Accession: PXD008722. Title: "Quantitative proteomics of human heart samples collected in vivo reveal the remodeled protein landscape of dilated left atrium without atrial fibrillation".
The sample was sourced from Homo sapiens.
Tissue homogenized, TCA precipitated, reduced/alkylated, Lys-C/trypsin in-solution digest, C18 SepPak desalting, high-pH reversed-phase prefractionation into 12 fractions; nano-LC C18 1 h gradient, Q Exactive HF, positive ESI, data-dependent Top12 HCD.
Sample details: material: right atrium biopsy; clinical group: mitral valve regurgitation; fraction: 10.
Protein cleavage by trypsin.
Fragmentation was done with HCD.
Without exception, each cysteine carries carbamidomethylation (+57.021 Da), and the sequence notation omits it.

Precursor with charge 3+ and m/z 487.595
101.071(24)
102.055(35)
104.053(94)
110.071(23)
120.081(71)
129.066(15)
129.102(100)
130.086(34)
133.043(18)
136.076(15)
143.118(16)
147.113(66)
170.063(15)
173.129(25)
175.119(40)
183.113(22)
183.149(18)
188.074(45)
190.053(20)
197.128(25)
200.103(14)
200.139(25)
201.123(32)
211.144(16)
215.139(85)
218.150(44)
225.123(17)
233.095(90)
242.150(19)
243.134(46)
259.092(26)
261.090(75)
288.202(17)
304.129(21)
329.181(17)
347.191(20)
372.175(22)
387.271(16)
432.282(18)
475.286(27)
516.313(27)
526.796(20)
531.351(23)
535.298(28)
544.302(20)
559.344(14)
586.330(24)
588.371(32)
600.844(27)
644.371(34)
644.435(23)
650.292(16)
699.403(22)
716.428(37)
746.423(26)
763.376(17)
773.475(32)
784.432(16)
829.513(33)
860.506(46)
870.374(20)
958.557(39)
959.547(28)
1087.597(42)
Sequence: MELQ[Deamidated]EIQLKEAK
Confidence: 50%
Other contenders: MEIQ[Deamidated]EIQLKEAK - 50%
Fragment assignments, assuming the first: {"imm Q": 101.07, "imm E": 102.06, "imm M": 104.05, "y1-H2O": 129.10, "y1-NH3": 130.09, "y1": 147.11, "y2-H2O": 200.14, "y2-NH3": 201.12, "y2": 218.15, "a2": 233.10, "b2": 261.09, "y3-H2O": 329.18, "y3": 347.19, "internal-ELQ[Deamidated]": 372.18, "y4": 475.29, "y9-H2O 2+": 535.30, "y9 2+": 544.30, "y5": 588.37, "y10 2+": 600.84, "y6-NH3": 699.40, "y6": 716.43, "y7": 829.51, "y8": 958.56, "y9": 1087.60}